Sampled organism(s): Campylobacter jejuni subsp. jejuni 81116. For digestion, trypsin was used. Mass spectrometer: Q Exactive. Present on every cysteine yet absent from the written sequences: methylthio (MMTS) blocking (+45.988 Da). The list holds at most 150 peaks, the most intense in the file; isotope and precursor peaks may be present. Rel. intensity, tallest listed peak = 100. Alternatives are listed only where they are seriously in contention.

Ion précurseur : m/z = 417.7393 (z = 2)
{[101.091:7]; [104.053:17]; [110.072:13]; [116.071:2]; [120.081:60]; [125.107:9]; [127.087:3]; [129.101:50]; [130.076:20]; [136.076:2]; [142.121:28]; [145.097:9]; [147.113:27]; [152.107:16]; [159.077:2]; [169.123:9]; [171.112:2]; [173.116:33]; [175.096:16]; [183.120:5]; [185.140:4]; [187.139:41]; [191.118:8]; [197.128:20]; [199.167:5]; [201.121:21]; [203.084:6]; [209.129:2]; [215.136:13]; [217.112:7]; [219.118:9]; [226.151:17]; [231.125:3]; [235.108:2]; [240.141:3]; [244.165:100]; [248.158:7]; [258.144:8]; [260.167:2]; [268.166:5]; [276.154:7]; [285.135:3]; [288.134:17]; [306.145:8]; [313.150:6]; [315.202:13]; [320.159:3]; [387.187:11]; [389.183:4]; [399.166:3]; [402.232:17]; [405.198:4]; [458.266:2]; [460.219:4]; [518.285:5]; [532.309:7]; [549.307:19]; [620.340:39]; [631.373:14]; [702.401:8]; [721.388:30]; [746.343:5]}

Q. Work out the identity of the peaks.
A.
m/z 120.081: imm. F
m/z 129.101: y1-H2O
m/z 147.113: y1
m/z 159.077: internal-SA
m/z 197.128: b2-H2O
m/z 215.136: b2
m/z 235.108: internal-FS
m/z 244.165: y2
m/z 268.166: b3-H2O
m/z 288.134: internal-AFS-H2O
m/z 306.145: internal-AFS
m/z 315.202: y3
m/z 320.159: internal-TAF
m/z 402.232: y4
m/z 549.307: y5
m/z 620.340: y6
m/z 721.388: y7

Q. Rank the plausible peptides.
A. LTAFSAPK (prob. 99%)

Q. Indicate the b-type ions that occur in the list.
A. b2.